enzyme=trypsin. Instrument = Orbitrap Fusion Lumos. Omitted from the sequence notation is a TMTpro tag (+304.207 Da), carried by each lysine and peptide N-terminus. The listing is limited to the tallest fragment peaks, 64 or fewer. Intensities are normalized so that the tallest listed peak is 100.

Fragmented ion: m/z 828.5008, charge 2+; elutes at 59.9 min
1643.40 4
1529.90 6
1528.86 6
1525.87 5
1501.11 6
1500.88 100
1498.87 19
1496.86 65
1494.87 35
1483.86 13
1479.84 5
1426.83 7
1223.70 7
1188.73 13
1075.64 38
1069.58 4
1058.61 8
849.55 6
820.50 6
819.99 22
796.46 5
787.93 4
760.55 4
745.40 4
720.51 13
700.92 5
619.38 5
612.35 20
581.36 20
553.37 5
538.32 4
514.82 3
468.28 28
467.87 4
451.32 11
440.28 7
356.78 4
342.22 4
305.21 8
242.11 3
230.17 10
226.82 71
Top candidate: YIPEELRK
How sure: 98%
Not ruled out: -
PTMs: only the fixed ones
Chemical formula: C64[13C]14H128N14[15N]4O20
Error: -2.0 ppm
Backbone bonds with an ion: 5 of 7
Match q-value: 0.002
Measured neutral mass: 1654.987 Da
Assignments: 305.21 [whole tag]; 440.28 [a1]; 451.32 [y1]; 468.28 [b1]; 538.32 [y6++]; 553.37 [a2]; 581.36 [b2]; 720.51 [y3]; 819.99 [parent-NH3++]; 849.55 [y4]; 1058.61 [y6-NH3]; 1075.64 [y6]; 1188.73 [y7]